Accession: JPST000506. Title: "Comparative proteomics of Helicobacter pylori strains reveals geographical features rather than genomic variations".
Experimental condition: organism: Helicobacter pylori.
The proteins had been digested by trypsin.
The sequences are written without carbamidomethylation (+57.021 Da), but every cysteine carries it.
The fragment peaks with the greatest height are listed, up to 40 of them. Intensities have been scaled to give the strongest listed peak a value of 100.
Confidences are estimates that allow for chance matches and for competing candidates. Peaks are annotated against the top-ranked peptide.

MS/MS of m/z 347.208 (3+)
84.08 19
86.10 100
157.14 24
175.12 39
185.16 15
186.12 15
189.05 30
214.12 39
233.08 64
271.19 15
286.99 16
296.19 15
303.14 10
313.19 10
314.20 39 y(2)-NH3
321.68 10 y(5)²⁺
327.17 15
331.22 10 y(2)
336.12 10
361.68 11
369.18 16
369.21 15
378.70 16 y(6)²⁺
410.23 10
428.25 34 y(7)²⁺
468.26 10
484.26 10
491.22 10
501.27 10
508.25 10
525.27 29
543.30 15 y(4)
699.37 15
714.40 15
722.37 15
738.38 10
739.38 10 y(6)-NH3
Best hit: AIVNVPDRR
Posterior probability: 99%
Other candidates: none
Elemental formula: C44H78N16O13 | Calculated monoisotopic mass: 1038.5934 Da | Intensity explained: 18% | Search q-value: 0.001 | Measured neutral mass: 1038.602 Da | Order not shown by the fragments: A1-I2, P6-D7